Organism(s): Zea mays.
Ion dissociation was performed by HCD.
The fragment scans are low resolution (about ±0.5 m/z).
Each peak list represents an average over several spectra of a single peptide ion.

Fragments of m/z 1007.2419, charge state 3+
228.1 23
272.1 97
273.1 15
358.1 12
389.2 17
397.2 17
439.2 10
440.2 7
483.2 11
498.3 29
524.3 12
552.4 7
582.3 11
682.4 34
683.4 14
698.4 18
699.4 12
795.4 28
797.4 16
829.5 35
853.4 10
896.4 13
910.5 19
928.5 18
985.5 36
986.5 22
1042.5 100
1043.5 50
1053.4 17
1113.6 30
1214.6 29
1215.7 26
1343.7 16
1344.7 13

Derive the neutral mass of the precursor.
Using (m/z − 1.00728) × 3, the mass is 3018.704 Da.

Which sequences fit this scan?
VQDLLLLDVSPLSLGLETAGGVMTVLIPR - almost certain

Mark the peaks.
y10 = 1042.5; y2 = 272.1; y10 iso1 = 1043.5; y9 = 985.5; y7 = 829.5; b6 = 682.4; y11 = 1113.6; y12 = 1214.6; y4 = 498.3; b7 = 795.4; y12 iso1 = 1215.7; b2 = 228.1; y9 iso1 = 986.5; b8 = 910.5; y8 = 928.5; y6 = 698.4; y13 = 1343.7; b6 iso1 = 683.4; y13 iso1 = 1344.7; b4-17 = 439.2; b5-17 = 552.4

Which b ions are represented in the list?
b2, b6, b7 and b8.

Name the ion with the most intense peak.
Peak m/z 1042.5 -> y10: the last 10 residues (GGVMTVLIPR), charge 1+.